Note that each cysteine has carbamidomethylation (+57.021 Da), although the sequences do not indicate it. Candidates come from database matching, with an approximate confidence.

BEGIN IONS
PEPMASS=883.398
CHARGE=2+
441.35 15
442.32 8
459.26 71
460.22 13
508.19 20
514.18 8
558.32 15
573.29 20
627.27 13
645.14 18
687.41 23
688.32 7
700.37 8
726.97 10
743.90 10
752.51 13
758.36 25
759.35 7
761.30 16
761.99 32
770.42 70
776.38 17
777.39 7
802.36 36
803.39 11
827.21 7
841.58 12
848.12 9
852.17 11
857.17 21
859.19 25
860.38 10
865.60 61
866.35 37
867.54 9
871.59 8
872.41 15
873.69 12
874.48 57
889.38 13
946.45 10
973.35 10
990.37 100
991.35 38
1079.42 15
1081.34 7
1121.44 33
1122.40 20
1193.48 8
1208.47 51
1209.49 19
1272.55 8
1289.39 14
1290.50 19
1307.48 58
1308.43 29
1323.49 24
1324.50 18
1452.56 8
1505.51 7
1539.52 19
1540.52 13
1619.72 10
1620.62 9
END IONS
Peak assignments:
- y4, 459.26
- y5 +N, 573.29
- y6 +N, 687.41
- y7 +D, 802.36
- y8 +S, 889.38
- y9 +T, 990.37
- y10 +M, 1121.44
- y11 +S, 1208.47
- y12 +D, 1323.49
- y13 +E, 1452.56
- y13 2+, 726.97
- y14 +S, 1539.52
- y14 2+, 770.42
- y15 2+ +L, 827.21
- b5, 558.32
- b6 +S, 645.14
- b7 +M, 776.38
- b10 +TSD, 1079.42
- b11 +N, 1193.48
- b12 +N, 1307.48
- b14 +PT, 1505.51
- b15 +N, 1619.72
- y9-NH3, 973.35
- b6-H2O, 627.27
- b7-H2O, 758.36
- b9-H2O, 946.45
- b12-NH3, 1290.50
- p-H2O 2+, 874.48
- y4 13C, 460.22
- y6 13C, 688.32
- b7-H2O 13C, 759.35
- b7 13C, 777.39
- y7 13C, 803.39
- y9 13C, 991.35
- y10 13C, 1122.40
- y11 13C, 1209.49
- b12 13C, 1308.43
- y12 13C, 1324.50
- y14 13C, 1540.52
- b15 13C, 1620.62
Top candidate: LLSEDSMTSDNNPTNK, probability 99%
PTMs: none
Formula: C70H116N20O31S
Calculated mass: 1764.7836 Da
Intensity explained: 71%
Order not fixed by the main ion series: P13-T14

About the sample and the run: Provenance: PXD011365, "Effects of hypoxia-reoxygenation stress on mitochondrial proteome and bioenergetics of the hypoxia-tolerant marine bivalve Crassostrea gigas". Biological source: Magallana gigas. Sample conditions: material: gill mitochondria; extract: phosphoprotein-enriched mitochondrial proteins. Digestion protease: trypsin. Low-resolution MS/MS; allow 0.5 m/z on fragment masses.